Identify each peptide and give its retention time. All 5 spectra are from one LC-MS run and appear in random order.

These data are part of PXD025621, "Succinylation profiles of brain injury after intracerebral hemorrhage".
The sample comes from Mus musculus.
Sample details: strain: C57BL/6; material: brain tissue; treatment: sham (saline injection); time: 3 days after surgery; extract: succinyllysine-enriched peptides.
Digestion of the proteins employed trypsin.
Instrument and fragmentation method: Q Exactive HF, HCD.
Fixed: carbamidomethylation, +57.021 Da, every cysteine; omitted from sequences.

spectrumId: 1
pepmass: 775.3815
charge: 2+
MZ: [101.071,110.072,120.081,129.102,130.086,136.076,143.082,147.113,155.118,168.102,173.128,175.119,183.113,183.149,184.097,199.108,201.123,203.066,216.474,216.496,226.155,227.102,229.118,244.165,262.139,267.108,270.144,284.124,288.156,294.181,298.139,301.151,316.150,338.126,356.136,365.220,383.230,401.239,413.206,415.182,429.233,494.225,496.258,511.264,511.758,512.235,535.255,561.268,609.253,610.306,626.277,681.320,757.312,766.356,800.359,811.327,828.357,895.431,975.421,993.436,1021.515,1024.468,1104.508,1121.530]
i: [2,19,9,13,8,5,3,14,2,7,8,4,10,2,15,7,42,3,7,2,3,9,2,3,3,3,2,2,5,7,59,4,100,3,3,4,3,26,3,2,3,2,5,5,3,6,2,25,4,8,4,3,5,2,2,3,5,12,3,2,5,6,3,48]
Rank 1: LSDIPEGK(succ)NMAFK
Assignment confidence: 99%
Next best: none close
Annotation:
- 120.081: immonium F
- 129.102: y1-H2O
- 130.086: y1-NH3
- 147.113: y1
- 173.128: a2
- 183.113: b2-H2O
- 199.108: int PE-CO
- 201.123: b2
- 203.066: int SD
- 227.102: int PE
- 229.118: int DI
- 284.124: int PEG
- 288.156: a3
- 294.181: y2
- 298.139: b3-H2O
- 316.150: b3
- 365.220: y3
- 401.239: a4
- 413.206: int SDIP
- 415.182: int EGK(succ)
- 429.233: b4
- 496.258: y4
- 512.235: int PEGK(succ)
- 561.268: y9++
- 610.306: y5
- 626.277: int PEGK(succ)N
- 895.431: y7
- 1024.468: y8
- 1104.508: y9-NH3
- 1121.530: y9
Retention time: 26.7 min

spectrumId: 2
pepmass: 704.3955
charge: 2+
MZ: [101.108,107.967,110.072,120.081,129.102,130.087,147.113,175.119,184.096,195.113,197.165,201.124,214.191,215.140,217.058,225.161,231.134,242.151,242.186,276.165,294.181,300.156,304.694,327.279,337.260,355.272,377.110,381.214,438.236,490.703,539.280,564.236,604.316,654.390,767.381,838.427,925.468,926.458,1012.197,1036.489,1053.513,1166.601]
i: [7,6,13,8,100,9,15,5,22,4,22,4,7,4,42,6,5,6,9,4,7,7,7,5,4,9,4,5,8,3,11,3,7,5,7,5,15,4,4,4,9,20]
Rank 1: KIIQSAK(succ)TGSFK
Assignment confidence: 99%
Next best: none close
Annotation:
- 101.108: a1
- 120.081: immonium F
- 129.102: y1-H2O
- 130.087: y1-NH3
- 147.113: y1
- 214.191: a2
- 225.161: b2-NH3
- 242.186: b2
- 294.181: y2
- 327.279: a3
- 337.260: b3-H2O
- 355.272: b3
- 381.214: y3
- 438.236: y4
- 539.280: y5
- 767.381: y6
- 838.427: y7
- 925.468: y8
- 1036.489: y9-NH3
- 1053.513: y9
- 1166.601: y10
Retention time: 9.9 min

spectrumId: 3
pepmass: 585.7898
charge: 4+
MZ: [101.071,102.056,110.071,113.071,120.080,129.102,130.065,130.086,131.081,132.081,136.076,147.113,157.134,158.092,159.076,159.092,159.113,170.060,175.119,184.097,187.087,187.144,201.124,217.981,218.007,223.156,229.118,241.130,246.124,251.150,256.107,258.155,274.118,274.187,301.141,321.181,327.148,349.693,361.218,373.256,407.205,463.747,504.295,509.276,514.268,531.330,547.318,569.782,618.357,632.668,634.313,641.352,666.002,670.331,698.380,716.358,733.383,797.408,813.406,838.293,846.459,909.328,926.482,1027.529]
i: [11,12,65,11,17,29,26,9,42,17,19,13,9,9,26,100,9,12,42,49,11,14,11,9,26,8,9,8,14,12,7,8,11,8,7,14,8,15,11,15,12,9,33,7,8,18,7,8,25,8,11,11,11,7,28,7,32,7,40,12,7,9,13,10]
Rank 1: ASWTRPEK(succ)QETLDGHMVVR
Assignment confidence: 99%
Next best: none close
Annotation:
- 101.071: immonium Q
- 102.056: immonium E
- 110.071: immonium H
- 131.081: a2
- 158.092: y1-NH3
- 159.076: b2
- 159.092: immonium W
- 175.119: y1
- 201.124: int LD-CO
- 229.118: int LD
- 246.124: int SW-CO
- 256.107: int SW-H2O
- 258.155: int TR
- 274.118: int SW
- 274.187: y2
- 321.181: y5++
- 327.148: b3-H2O
- 349.693: y6++
- 373.256: y3
- 407.205: y7++
- 463.747: y8++
- 504.295: y4
- 514.268: y9++
- 569.782: y10-H2O++
- 634.313: y11-NH3++
- 641.352: y5
- 666.002: y16+++
- 698.380: y6
- 813.406: y7
- 926.482: y8
- 1027.529: y9
Retention time: 20.3 min

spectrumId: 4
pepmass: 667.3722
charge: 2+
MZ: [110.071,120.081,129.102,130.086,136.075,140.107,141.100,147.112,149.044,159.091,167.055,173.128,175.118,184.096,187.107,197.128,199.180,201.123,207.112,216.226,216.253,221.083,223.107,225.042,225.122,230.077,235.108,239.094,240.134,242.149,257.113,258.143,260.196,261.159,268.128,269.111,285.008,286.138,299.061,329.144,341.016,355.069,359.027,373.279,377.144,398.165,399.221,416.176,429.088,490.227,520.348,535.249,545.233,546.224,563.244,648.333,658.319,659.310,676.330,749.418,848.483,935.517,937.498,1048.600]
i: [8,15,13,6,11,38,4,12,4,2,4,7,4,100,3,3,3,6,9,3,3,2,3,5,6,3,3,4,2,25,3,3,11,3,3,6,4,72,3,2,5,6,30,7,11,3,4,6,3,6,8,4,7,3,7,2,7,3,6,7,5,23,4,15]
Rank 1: GK(succ)ISVNDFIIK
Assignment confidence: 99%
Next best: none close
Annotation:
- 120.081: immonium F
- 129.102: y1-H2O
- 130.086: y1-NH3
- 147.112: y1
- 258.143: a2
- 260.196: y2
- 268.128: b2-H2O
- 269.111: b2-NH3
- 286.138: b2
- 329.144: int VND
- 373.279: y3
- 377.144: int NDF
- 399.221: b3
- 416.176: int SVND
- 490.227: int NDFI
- 520.348: y4
- 749.418: y6
- 848.483: y7
- 935.517: y8
- 1048.600: y9
Retention time: 36.8 min

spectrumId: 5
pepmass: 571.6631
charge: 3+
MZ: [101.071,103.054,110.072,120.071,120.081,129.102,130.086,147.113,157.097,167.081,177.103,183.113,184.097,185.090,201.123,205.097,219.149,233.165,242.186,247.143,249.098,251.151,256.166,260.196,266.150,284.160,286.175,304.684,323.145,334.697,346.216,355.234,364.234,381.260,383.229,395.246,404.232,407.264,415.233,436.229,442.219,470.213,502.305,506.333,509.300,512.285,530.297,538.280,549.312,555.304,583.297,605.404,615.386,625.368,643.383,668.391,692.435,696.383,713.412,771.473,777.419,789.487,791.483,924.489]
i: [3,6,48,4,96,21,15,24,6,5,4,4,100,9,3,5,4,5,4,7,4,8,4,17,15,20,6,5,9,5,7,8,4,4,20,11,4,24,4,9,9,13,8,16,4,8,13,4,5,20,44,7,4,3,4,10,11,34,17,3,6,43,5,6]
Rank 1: FGQHLIK(succ)PSVVFLK
Assignment confidence: 99%
Next best: none close
Annotation:
- 101.071: immonium Q
- 110.072: immonium H
- 120.081: immonium F
- 129.102: y1-H2O
- 130.086: y1-NH3
- 147.113: y1
- 177.103: a2
- 205.097: b2
- 219.149: int VF-CO
- 242.186: y2-H2O
- 247.143: int VF
- 251.151: int HL
- 260.196: y2
- 266.150: int PSV-H2O
- 284.160: int PSV
- 286.175: int SVV
- 323.145: int GQH
- 364.234: int HLI
- 383.229: int PSVV
- 395.246: y7++
- 407.264: y3
- 436.229: int GQHL
- 442.219: a4
- 470.213: b4
- 506.333: y4
- 509.300: y8++
- 530.297: int PSVVF
- 555.304: a5
- 583.297: b5
- 605.404: y5
- 643.383: int PSVVFL
- 668.391: a6
- 692.435: y6
- 696.383: b6
- 771.473: y7-H2O
- 789.487: y7
- 924.489: b7
Retention time: 35.9 min